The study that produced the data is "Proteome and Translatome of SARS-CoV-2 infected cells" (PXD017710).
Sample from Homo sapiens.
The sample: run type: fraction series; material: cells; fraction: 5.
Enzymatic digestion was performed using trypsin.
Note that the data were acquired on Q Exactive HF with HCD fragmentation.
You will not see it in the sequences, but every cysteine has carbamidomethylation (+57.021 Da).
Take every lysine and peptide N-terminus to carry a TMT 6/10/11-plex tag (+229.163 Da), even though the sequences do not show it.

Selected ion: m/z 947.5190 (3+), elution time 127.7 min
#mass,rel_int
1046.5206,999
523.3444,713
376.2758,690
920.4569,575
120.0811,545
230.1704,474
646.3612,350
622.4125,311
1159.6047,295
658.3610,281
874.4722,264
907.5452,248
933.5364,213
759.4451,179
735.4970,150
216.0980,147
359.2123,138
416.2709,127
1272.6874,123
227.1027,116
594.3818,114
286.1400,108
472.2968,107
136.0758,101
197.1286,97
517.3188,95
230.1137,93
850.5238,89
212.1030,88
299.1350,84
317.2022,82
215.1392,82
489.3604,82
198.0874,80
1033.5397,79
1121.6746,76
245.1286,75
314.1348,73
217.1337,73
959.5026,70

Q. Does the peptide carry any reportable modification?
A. Reportable modification: yes; deamidation on N6.

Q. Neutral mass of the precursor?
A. First m/z − 1.00728, then × 3: 2839.535 Da.

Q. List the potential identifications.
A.
1. SVTELN[Deamidated]GDIITNTMTLGDIVFK: secure

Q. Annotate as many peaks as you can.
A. 120.0811 [F immonium], 197.1286 [int. IT-H2O], 198.0874 [int. TN-H2O], 215.1392 [int. IT], 216.0980 [int. TN], 230.1704 [whole tag], 286.1400 [int. LN[Deamidated]G], 317.2022 [b1+], 376.2758 [y1+], 416.2709 [b2+], 517.3188 [b3+], 523.3444 [y2+], 622.4125 [y3+], 646.3612 [b4+], 735.4970 [y4+], 759.4451 [b5+], 850.5238 [y5+], 874.4722 [b6+], 907.5452 [y6+], 1046.5206 [b8+], 1121.6746 [y8+], 1159.6047 [b9+], 1272.6874 [b10+]

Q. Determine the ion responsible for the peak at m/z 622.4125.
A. What appears at m/z 622.4125 is y3+, namely the last 3 residues (VFK), charge 1+.

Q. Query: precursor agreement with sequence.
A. Since the calculated m/z is 947.5171, the error works out to +2.0 ppm.

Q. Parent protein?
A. Fatty acid-binding protein, liver (FABP1, P07148), residues 100 to 121 (not unique: other genes encoding it, 1).